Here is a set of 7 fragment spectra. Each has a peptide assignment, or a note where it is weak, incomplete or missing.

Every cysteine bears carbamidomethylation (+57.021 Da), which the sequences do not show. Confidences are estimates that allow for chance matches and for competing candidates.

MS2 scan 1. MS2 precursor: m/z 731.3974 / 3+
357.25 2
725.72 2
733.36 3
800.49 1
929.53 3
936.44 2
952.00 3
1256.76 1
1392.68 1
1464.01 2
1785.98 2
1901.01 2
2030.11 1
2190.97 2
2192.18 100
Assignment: YKDGTELELK[hydroxyisobutyryl]ESDIKPLK
Confidence: 0.40
Fragment matches: 357.25: y(3), 725.72: precursor-NH3+++, 800.49: y(7), 929.53: y(8), 936.44: b(8), 1256.76: y(10), 1392.68: b(11), 1785.98: y(15), 1901.01: y(16), 2192.18: precursor

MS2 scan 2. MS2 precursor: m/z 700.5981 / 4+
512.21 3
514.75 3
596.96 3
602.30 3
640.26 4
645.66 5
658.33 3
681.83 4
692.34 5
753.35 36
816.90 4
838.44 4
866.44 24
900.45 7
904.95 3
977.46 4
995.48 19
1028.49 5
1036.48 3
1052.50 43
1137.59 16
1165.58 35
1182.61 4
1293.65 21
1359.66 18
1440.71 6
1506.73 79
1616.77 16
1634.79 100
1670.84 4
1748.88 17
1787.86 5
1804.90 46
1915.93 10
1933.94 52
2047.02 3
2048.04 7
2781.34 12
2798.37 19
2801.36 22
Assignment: GDTHTQILEGLQFN[Deamidated]LTQTSEADIHK as its M+2 isotope
Confidence: 0.85
Modifications: deamidation on N14
Order taken from the database: G1-T5, N14-T16, T18-K25
Fragment matches: 512.21: b(5), 514.75: y(9)++, 640.26: b(6), 753.35: b(7), 816.90: y(14)++, 838.44: a(8), 866.44: b(8), 900.45: y(8), 977.46: b(9)-H2O, 995.48: b(9), 1028.49: y(9), 1052.50: b(10), 1137.59: a(11), 1165.58: b(11), 1293.65: b(12), 1440.71: b(13)

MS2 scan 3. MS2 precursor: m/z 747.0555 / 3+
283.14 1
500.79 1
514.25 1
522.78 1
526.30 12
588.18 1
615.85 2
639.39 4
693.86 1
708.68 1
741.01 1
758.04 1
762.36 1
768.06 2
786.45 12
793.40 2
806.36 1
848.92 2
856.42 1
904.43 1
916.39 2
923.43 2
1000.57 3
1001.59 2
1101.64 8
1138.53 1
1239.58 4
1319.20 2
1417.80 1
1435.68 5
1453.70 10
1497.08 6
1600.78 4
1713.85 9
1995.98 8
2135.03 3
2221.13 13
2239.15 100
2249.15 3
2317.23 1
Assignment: SQHTGNAQVSQTK[hydroxyisobutyryl]FLPNAPK
Confidence: 0.40
Fragment matches: 283.14: internal PNA, 500.79: y(8)++, 526.30: y(5), 639.39: y(6), 786.45: y(7), 806.36: b(8)-H2O, 848.92: b(15)-NH3++, 923.43: b(9), 1000.57: y(8), 1101.64: y(9), 1138.53: b(11), 1239.58: b(12), 1435.68: b(13)-H2O, 1453.70: b(13), 1600.78: b(14), 1713.85: b(15), 1995.98: b(18), 2239.15: precursor

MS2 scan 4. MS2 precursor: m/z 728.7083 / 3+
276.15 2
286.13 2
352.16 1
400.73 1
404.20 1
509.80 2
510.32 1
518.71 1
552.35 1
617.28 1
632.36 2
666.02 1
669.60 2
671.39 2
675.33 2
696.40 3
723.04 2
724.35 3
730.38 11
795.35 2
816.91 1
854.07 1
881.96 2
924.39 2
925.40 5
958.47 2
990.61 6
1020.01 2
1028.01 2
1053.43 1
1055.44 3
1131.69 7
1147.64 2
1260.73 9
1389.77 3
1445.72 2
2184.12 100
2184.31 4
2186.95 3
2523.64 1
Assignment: LGVLHVGQK[hydroxyisobutyryl]LEEQDEFEK
Confidence: 0.35
Fragment matches: 276.15: y(2), 509.80: b(9)++, 723.04: precursor-NH3+++, 795.35: y(6), 924.39: y(7), 1053.43: y(8), 1131.69: b(10), 1260.73: b(11), 1389.77: b(12), 2184.12: precursor

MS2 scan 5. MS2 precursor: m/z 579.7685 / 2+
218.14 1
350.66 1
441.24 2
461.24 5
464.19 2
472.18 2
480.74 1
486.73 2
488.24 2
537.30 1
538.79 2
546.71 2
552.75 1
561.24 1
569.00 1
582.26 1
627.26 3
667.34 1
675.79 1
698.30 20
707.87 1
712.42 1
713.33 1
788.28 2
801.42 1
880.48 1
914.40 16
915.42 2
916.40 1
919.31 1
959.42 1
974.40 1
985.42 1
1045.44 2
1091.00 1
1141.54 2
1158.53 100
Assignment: LM[Oxidation]K[Lactyl]AYCER
Confidence: 0.90
Modifications: oxidation on M2 and lactylation on K3
Order taken from the database: M2-K3, C6-R8
Fragment matches: 461.24: b(3), 464.19: y(3), 627.26: y(4), 698.30: y(5), 1045.44: y(7), 1158.53: precursor

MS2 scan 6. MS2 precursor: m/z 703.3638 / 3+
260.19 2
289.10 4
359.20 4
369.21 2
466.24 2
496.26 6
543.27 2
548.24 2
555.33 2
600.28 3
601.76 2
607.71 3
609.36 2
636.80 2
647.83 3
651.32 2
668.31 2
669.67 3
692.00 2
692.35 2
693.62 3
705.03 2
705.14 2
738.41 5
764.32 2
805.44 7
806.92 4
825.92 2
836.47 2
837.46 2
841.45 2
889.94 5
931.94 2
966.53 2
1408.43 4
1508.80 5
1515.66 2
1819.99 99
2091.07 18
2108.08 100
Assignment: CQPLTK[hydroxyisobutyryl]ESLEVQIHPSR
Confidence: 0.35
Fragment matches: 289.10: b(2), 359.20: y(3), 496.26: y(4), 600.28: b(5), 805.44: y(13)++, 806.92: b(13)++, 836.47: y(7), 1508.80: y(12), 1819.99: y(15), 2108.08: precursor

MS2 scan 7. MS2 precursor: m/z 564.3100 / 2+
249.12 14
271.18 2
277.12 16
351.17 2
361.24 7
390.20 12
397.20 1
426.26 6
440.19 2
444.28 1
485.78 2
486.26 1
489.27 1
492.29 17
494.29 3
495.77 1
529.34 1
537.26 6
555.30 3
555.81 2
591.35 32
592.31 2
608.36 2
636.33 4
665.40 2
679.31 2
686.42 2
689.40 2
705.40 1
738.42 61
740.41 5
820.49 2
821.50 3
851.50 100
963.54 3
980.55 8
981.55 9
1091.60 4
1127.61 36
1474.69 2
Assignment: FELFVMK[hydroxyisobutyryl]K
Confidence: 0.80
Not ruled out: FELFVMKK[hydroxyisobutyryl] - 0.10
The doubt is over which residue is modified.
Fragment matches for the first candidate: 249.12: a(2), 277.12: b(2), 361.24: y(2), 390.20: b(3), 426.26: y(6)++, 489.27: internal ELFV, 492.29: y(3), 537.26: b(4), 591.35: y(4), 636.33: b(5), 738.42: y(5), 851.50: y(6), 980.55: y(7), 981.55: y(7) 13C, 1127.61: precursor

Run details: Sample origin: Mus musculus. Proteins were subjected to digestion with trypsin. Data acquired on timsTOF Pro. These are deconvoluted peaks, so an ion of higher charge, the precursor included, can appear at its 1+ m/z.